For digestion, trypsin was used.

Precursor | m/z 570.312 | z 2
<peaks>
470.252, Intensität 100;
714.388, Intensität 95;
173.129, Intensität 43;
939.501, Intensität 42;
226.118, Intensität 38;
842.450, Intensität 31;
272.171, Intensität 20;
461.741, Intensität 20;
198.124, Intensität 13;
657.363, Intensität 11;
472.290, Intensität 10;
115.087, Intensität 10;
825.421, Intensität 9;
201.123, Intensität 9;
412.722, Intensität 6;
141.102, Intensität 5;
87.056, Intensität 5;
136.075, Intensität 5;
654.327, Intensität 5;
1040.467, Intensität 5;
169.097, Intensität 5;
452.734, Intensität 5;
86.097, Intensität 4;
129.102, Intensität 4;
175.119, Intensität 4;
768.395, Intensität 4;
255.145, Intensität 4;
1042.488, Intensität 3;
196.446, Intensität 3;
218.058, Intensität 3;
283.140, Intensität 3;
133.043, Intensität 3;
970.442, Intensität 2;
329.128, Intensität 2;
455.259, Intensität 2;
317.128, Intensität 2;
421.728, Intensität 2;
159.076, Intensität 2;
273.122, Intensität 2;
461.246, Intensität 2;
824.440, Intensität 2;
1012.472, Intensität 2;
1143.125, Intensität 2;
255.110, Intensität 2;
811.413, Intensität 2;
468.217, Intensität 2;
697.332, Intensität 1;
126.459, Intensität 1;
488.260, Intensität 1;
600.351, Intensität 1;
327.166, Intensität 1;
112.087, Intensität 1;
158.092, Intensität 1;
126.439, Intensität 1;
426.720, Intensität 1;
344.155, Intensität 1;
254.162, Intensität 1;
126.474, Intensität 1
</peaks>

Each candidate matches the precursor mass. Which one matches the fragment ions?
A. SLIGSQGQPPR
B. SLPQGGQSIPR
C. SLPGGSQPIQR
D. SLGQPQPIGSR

B fits best.

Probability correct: 99%
Fragment ions: 175.119: y1, 272.171: y2, 472.290: y4, 600.351: y5, 657.363: y6, 714.388: y7, 842.450: y8, 421.728: y8++, 939.501: y9, 470.252: y9++, 201.123: b2, 158.092: y1-NH3, 254.162: y2-H2O, 255.145: y2-NH3, 455.259: y4-NH3, 824.440: y8-H2O, 825.421: y8-NH3, 412.722: y8-H2O++, 461.246: y9-H2O++, 461.741: y9-NH3++, 173.129: a2, 198.124: internal-PQ-CO, 226.118: internal-PQ, 255.110: internal-GQS-H2O, 273.122: internal-GQS, 283.140: internal-PQG, 468.217: internal-PQGGQ, 86.097: imm L/I, 112.087: imm R-NH3